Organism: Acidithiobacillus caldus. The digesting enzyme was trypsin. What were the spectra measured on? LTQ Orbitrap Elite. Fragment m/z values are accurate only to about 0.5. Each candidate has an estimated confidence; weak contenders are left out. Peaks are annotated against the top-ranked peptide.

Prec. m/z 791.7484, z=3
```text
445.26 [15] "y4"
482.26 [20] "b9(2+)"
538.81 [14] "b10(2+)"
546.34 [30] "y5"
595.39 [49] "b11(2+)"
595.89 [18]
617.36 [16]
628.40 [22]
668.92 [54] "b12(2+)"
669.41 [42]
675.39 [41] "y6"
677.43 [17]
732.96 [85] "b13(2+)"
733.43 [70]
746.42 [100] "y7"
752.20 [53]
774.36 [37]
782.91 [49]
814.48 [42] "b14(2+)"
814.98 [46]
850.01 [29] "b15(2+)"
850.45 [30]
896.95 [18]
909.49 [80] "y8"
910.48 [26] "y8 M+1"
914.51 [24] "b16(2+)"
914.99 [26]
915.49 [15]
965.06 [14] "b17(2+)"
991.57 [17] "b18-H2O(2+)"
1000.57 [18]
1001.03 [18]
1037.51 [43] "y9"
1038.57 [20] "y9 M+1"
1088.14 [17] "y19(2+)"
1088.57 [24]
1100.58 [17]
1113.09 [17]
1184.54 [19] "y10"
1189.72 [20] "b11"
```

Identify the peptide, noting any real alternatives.
VVSAHRTPDLLFQYAETAAQR
Chance of being right: 0.99

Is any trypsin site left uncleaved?
1, located after R6.

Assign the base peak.
m/z 746.42 is due to y7, that is, the last 7 residues (AETAAQR), charge 1+.